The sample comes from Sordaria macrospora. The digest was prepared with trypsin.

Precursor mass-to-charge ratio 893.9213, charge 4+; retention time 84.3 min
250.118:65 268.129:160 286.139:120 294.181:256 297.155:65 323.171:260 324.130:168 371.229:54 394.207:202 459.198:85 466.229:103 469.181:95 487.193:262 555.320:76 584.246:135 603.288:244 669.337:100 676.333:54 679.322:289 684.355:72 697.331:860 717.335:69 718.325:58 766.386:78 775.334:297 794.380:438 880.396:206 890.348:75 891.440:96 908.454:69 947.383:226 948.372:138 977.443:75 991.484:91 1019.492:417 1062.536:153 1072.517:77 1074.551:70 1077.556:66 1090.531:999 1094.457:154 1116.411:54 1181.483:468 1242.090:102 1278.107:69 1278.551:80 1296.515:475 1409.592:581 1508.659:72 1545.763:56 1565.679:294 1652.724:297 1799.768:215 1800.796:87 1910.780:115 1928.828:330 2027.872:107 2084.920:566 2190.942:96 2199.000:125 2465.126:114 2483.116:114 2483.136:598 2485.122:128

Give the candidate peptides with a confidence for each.
EGHYPLPPQAPSTLGVEFSGVIDSFGDGDHGDFK, probability 0.99

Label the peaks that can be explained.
{"b10": 1090.531, "b6": 697.331, "y24": 2483.136, "y13": 1409.592, "y20": 2084.920, "y12": 1296.515, "y11": 1181.483, "b7": 794.380, "b9": 1019.492, "y18": 1928.828, "y16": 1652.724, "y7": 775.334, "y15": 1565.679, "b6-H2O": 679.322, "b4": 487.193, "int PPQ": 323.171, "y2": 294.181, "y5": 603.288, "y9": 947.383, "y17": 1799.768, "int PPQA": 394.207, "b3": 324.130, "int PST-H2O": 268.129, "y10": 1094.457, "a10": 1062.536, "b5": 584.246, "int PST": 286.139, "y24-H2O": 2465.126, "y19": 2027.872, "y4": 466.229, "a6": 669.337, "b8": 891.440, "b4-H2O": 469.181, "a4": 459.198, "a7": 766.386, "b10-H2O": 1072.517, "y14": 1508.659, "int PQA": 297.155, "b15": 1545.763, "int TLGV": 371.229}

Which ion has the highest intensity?
At m/z 1090.531: b10, corresponding to the first 10 residues (EGHYPLPPQA), charge 1+.